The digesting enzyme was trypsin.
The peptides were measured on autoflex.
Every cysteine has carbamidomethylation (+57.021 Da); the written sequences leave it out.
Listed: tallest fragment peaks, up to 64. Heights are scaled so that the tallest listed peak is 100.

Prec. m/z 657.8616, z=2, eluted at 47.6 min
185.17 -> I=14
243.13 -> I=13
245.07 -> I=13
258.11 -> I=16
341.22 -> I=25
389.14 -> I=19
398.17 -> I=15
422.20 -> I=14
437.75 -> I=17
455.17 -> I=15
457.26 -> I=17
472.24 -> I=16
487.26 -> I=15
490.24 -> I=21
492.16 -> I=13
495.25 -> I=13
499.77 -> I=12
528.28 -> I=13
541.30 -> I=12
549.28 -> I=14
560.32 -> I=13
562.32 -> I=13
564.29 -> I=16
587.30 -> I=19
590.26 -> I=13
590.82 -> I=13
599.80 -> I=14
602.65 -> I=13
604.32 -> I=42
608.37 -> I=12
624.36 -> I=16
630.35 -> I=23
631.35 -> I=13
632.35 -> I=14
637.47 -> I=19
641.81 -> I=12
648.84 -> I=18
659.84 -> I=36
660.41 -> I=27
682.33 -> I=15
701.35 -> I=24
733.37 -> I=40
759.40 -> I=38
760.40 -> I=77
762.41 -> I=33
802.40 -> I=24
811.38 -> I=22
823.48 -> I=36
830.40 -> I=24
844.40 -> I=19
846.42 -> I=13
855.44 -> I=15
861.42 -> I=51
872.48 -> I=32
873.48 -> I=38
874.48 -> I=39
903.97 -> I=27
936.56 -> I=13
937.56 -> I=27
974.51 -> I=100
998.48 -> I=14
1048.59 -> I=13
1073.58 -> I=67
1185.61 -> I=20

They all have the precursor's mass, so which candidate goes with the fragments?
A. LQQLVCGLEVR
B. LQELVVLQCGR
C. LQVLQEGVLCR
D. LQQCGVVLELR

The answer is C, LQVLQEGVLCR.

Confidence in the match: high, 99%
Ion assignments: [(341.22, "b3"), (528.28, "y9-H2O(2+)"), (587.30, "y5-NH3"), (604.32, "y5"), (733.37, "y6"), (844.40, "y7-NH3"), (861.42, "y7"), (974.51, "y8"), (1073.58, "y9")]